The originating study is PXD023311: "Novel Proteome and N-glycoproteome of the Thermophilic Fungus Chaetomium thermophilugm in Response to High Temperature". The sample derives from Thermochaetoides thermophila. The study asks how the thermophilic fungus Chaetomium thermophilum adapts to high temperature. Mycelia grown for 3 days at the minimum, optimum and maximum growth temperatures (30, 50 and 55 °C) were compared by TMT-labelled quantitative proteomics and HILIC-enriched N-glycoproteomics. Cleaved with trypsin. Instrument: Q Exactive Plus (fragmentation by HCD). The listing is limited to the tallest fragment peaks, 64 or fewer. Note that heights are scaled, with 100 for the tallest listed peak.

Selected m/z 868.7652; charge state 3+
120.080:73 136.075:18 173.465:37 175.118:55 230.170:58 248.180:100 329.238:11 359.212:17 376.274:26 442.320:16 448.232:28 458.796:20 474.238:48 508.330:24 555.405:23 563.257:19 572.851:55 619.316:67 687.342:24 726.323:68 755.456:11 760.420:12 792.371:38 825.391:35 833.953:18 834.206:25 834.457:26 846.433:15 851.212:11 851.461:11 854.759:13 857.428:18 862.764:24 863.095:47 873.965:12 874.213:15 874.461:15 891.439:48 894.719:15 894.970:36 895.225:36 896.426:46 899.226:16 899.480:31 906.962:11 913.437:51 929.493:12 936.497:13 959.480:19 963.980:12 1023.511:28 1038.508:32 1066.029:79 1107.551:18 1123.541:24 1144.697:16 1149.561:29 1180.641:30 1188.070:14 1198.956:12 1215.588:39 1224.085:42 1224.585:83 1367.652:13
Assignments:
175.118	y(1)
687.342	y(7)
913.437	y(9)
619.316	y(12)^2
857.428	y(16)^2
906.962	y(17)^2
963.980	y(18)^2
1066.029	y(20)^2
1123.541	y(21)^2
359.212	b(1)
474.238	b(2)
792.371	b(5)
891.439	b(6)
1038.508	b(7)
1367.652	b(10)
846.433	b(13)^2
959.480	b(15)^2
1023.511	b(17)^2
1107.551	b(19)^2
1215.588	b(21)^2
1149.561	y(11)-NH3
862.764	p-H2O^3
863.095	p-NH3^3
120.080	imm. F
230.170	cleaved tag
Peptide: (+229.16)-EDGFNVFLSEAPRPEGAPASER - secure
PTMs: a TMT 6/10/11-plex tag on the N-terminus | Molecular formula: C111[13C]4H175N30[15N]O38 | Calculated monoisotopic mass: 2603.2819 Da | Precursor error: -3.1 ppm | Protein: Putative mitochondrial outer membrane beta-barrel protein (CTHT_0046540, G0S9N6) | Location: 103-124 | Precursor neutral mass: 2603.274 Da